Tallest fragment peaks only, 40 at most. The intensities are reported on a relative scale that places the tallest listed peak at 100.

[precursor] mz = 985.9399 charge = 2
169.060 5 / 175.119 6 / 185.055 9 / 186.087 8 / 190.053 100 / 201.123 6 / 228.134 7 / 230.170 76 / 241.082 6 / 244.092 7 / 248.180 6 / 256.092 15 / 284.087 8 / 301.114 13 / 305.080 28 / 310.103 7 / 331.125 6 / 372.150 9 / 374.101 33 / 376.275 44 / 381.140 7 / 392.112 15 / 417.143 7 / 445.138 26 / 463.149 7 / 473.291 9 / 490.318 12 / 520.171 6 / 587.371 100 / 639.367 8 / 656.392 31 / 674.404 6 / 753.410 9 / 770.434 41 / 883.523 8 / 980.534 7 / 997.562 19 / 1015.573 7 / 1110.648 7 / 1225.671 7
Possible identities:
  (ac)-M(ox)DSAGQDINLNS(ph)PNK(tmt) 99%
Mass error: -0.1 ppm
Share of listed intensity explained: 85%
Protein match: Tumor protein D54 (TPD52L2, O43399)
Taxon: Homo sapiens
Precursor neutral mass: 1969.865 Da
Annotated peaks: 186.087: internal GQ | 190.053: b1 | 228.134: internal IN | 230.170: whole tag | 241.082: b2-CH4SO | 244.092: internal QD | 301.114: internal GQD | 305.080: b2 | 331.125: internal DSAG | 372.150: internal AGQD | 374.101: b3-H2O | 376.275: y1 | 392.112: b3 | 445.138: b4-H2O | 463.149: b4 | 473.291: y2-NH3 | 490.318: y2 | 520.171: b5 | 587.371: y3 | 656.392: y4-H3PO4 | 770.434: y5-H3PO4 | 883.523: y6-H3PO4 | 997.562: y7-H3PO4 | 1110.648: y8-H3PO4 | 1225.671: y9-H3PO4

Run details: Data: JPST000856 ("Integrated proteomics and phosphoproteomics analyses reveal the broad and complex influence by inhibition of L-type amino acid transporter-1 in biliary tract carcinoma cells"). Species sampled: Homo sapiens. Experimental condition: strain: KKU-055; material: biliary tract cancer cells; extract: IMAC phosphopeptide enrichment. Proteins were cut into peptides with trypsin. Analysis was carried out on Q Exactive.